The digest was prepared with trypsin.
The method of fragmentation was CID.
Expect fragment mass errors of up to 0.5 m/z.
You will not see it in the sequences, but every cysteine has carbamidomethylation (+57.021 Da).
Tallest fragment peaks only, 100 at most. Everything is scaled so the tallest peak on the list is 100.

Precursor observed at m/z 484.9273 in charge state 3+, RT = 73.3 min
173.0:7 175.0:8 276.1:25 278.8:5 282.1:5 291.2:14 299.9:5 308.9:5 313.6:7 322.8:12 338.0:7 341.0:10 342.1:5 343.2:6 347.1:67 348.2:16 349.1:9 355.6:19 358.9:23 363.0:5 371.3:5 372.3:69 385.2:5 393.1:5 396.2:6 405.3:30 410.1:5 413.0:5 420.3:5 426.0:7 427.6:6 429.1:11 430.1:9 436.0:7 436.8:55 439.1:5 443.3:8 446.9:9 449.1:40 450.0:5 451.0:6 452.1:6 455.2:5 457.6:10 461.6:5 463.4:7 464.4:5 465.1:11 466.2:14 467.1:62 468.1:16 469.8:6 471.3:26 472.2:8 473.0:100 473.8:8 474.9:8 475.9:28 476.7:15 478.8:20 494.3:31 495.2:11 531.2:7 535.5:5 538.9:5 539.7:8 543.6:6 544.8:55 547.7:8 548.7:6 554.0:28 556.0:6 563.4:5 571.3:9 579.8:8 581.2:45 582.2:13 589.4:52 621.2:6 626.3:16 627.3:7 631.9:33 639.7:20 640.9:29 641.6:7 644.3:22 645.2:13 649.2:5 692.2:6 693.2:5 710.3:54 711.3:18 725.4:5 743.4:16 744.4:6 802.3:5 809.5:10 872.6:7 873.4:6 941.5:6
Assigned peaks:
* 175.0 = y(1) +R
* 276.1 = y(2) +T
* 347.1 = y(3) +A
* 494.3 = y(4) +F
* 581.2 = y(5) +S
* 291.2 = y(5)²⁺
* 710.3 = y(6) +E
* 355.6 = y(6)²⁺
* 809.5 = y(7) +V
* 405.3 = y(7)²⁺
* 547.7 = y(10)²⁺ +ATL
* 640.9 = y(12)²⁺ +SV
* 173.0 = b(2) +TA
* 531.2 = b(6)
* 644.3 = b(7) +L
* 322.8 = b(7)²⁺
* 743.4 = b(8) +V
* 372.3 = b(8)²⁺
* 436.8 = b(9)²⁺ +E
* 554.0 = b(11)²⁺ +SF
* 589.4 = b(12)²⁺ +A
* 639.7 = b(13)²⁺ +T
* 626.3 = b(7)-H2O
* 725.4 = b(8)-H2O
* 471.3 = b(10)-H2O²⁺
* 544.8 = b(11)-H2O²⁺
* 495.2 = y(4) M+1
* 582.2 = y(5) M+1
* 627.3 = b(7)-H2O M+1
* 645.2 = b(7) M+1
* 711.3 = y(6) M+1
* 744.4 = b(8) M+1
Proposed peptide: TASVATLVESFATR
Chance of being right: 0.99
Modifications: none | Formula: C63H105N17O22 | Calculated monoisotopic mass: 1451.7620 Da | Bond coverage: 10 of 13 | Stretches of unproven order: T1-A2, S3-V4, A5-T6